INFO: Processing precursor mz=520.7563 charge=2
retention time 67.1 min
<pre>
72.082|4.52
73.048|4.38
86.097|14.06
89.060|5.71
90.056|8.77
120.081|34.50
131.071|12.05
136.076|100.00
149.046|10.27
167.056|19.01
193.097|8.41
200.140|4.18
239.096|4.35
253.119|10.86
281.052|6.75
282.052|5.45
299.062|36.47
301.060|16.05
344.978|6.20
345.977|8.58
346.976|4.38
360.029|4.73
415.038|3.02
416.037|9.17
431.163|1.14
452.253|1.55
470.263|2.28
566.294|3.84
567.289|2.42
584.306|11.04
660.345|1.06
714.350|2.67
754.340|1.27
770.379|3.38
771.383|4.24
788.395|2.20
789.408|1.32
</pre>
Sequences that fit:
- QVLENFGYA - 99%
Modifications: none | Elemental formula: C48H69N11O15 | Calculated monoisotopic mass: 1039.4975 Da | Error: +0.6 ppm | Bonds covered: 4 of 8 | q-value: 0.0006 | From protein: 60S ribosomal protein L13, putative (PF3D7_1004000, Q8IJZ7) | Protein positions: 194-202
Labelled peaks: {"immonium Y": 136.076, "immonium F": 120.081, "immonium L/I": 86.097, "b5": 584.306, "y2": 253.119, "y1": 90.056, "immonium V": 72.082, "a2": 200.140, "b5-H2O": 566.294, "b7-H2O": 770.379, "b6-NH3": 714.350, "b4": 470.263, "b7": 788.395, "b4-H2O": 452.253}

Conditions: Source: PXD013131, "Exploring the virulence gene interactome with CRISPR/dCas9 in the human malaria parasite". The sample material stems from Plasmodium falciparum 3D7. The study identifies proteins associated with var virulence gene regulatory elements in Plasmodium falciparum by targeting a tagged, catalytically inactive Cas9 to var promoters or introns, cross-linking, and immunoprecipitating chromatin for label-free proteomics. A non-targeted dCas9 strain served as background control, with replicate immunoprecipitations per strain. Experimental condition: strain: 3D7. Peptides were generated by digestion with trypsin. Acquired on Q Exactive HF-X with HCD.